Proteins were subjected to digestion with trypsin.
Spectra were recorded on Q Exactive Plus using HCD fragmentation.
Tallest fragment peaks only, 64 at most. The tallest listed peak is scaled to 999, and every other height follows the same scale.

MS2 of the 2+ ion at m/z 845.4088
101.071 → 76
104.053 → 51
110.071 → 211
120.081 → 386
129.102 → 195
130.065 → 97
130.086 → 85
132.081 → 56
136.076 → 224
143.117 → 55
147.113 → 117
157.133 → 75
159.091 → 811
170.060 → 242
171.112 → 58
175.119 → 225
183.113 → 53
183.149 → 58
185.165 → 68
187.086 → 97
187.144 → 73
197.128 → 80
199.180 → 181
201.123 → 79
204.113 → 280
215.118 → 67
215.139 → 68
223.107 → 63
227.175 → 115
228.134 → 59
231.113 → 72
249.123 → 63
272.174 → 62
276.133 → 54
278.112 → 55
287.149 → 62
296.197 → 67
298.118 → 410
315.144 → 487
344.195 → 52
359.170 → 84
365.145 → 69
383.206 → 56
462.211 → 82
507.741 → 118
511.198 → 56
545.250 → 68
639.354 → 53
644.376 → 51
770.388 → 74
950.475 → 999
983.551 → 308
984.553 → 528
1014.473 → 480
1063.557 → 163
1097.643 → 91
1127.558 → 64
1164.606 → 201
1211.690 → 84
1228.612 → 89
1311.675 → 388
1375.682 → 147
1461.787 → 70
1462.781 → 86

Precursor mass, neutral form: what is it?
1688.803 Da, found by subtracting 1.00728 from the m/z and multiplying the difference by 2.

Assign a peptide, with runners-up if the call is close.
{"WQFTLPM[Oxidation]MSTLYR": "fairly confident", "WQFTLPMM[Oxidation]STLYR": "doubtful"}
The fragments leave the site open.

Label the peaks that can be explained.
| m/z | ion |
|---|---|
| 175.119 | y1 +R |
| 639.354 | y5 |
| 770.388 | y6 +M |
| 1014.473 | y8 +PM[Oxidation] |
| 507.741 | y8^2+ |
| 1127.558 | y9 +L |
| 1228.612 | y10 +T |
| 1375.682 | y11 +F |
| 315.144 | b2 +WQ |
| 462.211 | b3 +F |
| 950.475 | y8-64 |
| 1063.557 | y9-64 |
| 1164.606 | y10-64 |
| 1311.675 | y11-64 |
| 298.118 | b2-17 |
| 545.250 | b4-18 |
| 287.149 | a2 |
| 101.071 | imm Q |
| 104.053 | imm M |
| 120.081 | imm F |
| 136.076 | imm Y |
| 159.091 | imm W |

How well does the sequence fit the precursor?
The theoretical value, m/z 845.4100, yields a relative error of -1.4 ppm.